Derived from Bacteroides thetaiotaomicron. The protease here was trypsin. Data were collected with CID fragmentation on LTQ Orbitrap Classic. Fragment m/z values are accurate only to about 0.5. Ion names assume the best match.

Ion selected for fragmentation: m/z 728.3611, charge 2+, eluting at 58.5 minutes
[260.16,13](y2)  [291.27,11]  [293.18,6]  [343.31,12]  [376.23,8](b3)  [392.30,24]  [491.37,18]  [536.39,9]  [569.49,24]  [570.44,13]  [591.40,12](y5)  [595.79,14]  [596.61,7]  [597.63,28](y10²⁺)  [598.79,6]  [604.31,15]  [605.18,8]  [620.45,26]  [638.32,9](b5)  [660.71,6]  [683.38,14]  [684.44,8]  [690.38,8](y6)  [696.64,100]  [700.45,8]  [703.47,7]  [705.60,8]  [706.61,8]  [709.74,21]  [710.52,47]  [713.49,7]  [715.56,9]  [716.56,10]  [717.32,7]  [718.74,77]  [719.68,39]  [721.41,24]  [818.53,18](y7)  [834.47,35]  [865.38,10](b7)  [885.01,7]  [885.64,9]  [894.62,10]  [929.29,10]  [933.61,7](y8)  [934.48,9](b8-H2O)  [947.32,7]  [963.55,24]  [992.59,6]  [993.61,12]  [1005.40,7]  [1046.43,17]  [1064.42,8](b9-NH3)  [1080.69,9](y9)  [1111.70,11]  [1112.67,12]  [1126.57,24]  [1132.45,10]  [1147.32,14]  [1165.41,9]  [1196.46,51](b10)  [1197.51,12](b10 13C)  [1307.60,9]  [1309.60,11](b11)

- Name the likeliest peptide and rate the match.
  M[+15.9949]DLFDKVSEDIK [90%]